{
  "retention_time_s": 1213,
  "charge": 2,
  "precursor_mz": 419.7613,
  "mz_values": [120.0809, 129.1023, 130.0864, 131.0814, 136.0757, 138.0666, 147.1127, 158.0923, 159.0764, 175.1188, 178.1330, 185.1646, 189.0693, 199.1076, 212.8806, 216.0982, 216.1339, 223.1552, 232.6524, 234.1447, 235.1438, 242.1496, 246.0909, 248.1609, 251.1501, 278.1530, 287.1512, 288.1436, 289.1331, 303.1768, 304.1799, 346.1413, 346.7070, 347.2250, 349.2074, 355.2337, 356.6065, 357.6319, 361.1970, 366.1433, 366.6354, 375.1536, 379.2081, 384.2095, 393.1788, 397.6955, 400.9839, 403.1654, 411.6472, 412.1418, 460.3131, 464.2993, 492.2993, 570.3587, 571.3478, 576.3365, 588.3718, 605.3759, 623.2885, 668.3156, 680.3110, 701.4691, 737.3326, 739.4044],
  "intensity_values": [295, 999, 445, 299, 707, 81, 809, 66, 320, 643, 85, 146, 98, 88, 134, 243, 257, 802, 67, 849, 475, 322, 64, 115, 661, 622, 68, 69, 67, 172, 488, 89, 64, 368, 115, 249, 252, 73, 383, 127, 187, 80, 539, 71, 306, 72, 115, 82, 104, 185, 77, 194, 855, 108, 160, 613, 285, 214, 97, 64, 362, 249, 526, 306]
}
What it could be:
* LHQLSLK, probability 40%
* HLQILSK, probability 20%
* anything else, probability 40%
Precursor neutral mass: 837.508 Da
Peaks accounted for (top candidate): y1-H2O at 129.10, y1-NH3 at 130.09, y1 at 147.11, a2 at 223.16, b2 at 251.15, b6^2 at 346.71, y3 at 347.23, b3-H2O at 361.20, b3 at 379.21, y4 at 460.31, y5-H2O at 570.36, y5-NH3 at 571.35, y5 at 588.37

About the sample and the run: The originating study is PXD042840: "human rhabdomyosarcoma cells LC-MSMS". Sample species: Homo sapiens. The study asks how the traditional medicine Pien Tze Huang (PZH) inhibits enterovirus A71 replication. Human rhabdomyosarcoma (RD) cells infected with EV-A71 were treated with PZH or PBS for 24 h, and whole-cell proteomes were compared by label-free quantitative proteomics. Sample details: strain: RD cell line; EV-A71 strain H; material: cells; medium: DMEM with 2% FBS; treatment: EV-A71 infection + vehicle (PBS); dose: MOI 0.01; time: 24 h. Proteins were digested with trypsin. Instrument: Q Exactive HF, HCD.